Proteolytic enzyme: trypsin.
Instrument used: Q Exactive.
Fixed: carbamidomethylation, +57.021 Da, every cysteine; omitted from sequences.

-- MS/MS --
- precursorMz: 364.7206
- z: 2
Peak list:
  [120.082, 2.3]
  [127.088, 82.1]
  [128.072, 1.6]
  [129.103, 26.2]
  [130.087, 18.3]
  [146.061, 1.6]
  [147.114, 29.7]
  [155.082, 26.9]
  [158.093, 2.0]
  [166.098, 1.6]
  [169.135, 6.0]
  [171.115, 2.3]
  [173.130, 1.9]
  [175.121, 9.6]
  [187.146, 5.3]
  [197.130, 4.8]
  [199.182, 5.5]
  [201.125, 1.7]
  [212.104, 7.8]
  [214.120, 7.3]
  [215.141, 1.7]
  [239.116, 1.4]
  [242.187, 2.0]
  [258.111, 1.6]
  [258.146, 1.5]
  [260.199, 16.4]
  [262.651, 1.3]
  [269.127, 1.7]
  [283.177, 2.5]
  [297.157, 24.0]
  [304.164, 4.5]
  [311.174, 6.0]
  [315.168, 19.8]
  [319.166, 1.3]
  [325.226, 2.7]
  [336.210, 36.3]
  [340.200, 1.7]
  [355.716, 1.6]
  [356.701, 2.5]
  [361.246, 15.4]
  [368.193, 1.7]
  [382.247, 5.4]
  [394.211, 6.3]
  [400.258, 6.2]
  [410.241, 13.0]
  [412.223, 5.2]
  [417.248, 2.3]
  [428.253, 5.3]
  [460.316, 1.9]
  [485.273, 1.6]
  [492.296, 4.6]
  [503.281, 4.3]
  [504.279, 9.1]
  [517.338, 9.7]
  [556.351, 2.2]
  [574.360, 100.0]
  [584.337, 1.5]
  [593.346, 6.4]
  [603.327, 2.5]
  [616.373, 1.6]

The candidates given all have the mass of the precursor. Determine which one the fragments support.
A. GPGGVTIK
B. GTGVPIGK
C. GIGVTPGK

Candidate A. Tally of matched b and y ions: 11 for A, 4 for B and 4 for C.

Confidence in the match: firm, 99%
Matched peaks:
- a2, 127.088
- y1-H2O, 129.103
- y1-NH3, 130.087
- y1, 147.114
- b2, 155.082
- internal-VT-CO, 173.130
- internal-TI-CO, 187.146
- internal-TI-H2O, 197.130
- internal-VT, 201.125
- b3, 212.104
- internal-GGV, 214.120
- internal-TI, 215.141
- y2-H2O, 242.187
- internal-GVT, 258.146
- y2, 260.199
- b4, 269.127
- internal-PGGV, 311.174
- internal-GGVT, 315.168
- y7(2+), 336.210
- a5, 340.200
- p-H2O(2+), 355.716
- y3, 361.246
- b5, 368.193
- internal-PGGVT, 412.223
- y4, 460.316
- y5, 517.338
- y6-H2O, 556.351
- y6, 574.360